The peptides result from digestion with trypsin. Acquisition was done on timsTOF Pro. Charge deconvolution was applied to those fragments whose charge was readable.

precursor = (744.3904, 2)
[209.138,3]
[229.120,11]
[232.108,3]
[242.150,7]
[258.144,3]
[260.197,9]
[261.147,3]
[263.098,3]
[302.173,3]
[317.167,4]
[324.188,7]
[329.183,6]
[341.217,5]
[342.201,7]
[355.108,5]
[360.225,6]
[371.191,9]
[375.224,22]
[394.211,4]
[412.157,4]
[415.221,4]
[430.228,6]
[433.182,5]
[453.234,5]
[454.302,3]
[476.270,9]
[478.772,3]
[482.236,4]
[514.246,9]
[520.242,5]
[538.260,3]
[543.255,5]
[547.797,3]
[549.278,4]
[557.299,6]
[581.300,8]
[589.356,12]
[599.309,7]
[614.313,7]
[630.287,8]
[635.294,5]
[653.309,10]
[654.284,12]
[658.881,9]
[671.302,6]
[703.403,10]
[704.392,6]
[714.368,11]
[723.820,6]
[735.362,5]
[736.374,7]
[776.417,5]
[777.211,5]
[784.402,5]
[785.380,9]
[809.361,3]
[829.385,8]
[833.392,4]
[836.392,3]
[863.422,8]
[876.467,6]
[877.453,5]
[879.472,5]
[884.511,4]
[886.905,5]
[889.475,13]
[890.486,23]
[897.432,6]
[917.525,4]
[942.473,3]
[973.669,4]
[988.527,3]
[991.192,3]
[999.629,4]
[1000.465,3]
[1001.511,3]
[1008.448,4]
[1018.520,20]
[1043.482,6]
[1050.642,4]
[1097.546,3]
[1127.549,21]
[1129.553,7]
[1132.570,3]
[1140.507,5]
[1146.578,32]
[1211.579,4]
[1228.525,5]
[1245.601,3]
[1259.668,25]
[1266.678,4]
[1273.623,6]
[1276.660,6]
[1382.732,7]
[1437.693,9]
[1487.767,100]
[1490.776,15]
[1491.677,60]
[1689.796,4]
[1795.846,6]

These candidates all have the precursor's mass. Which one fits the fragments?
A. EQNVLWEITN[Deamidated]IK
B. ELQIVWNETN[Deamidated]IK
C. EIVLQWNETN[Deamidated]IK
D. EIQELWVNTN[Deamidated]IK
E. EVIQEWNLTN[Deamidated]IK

E. Series b and y, matched ions: 4 for A, 4 for B, 5 for C, 5 for D and 13 for E.

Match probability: 99%
What each peak is: precursor = 1487.767, y9 = 1146.578, y10 = 1259.668, y3 = 375.224, y8 = 1018.520, y7 = 889.475, y5 = 589.356, b2 = 229.120, y6 = 703.403, y2 = 260.197, b6 = 785.380, int(IQE) = 371.191, y4 = 476.270, b5-H2O = 581.300, y9-NH3 = 1129.553, b5 = 599.309, b3 = 342.201, b3-H2O = 324.188, int(NLT) = 329.183, b4-NH3 = 453.234, int(EWNL) = 543.255, int(VIQ) = 341.217, b10-NH3 = 1211.579, y8-NH3 = 1001.511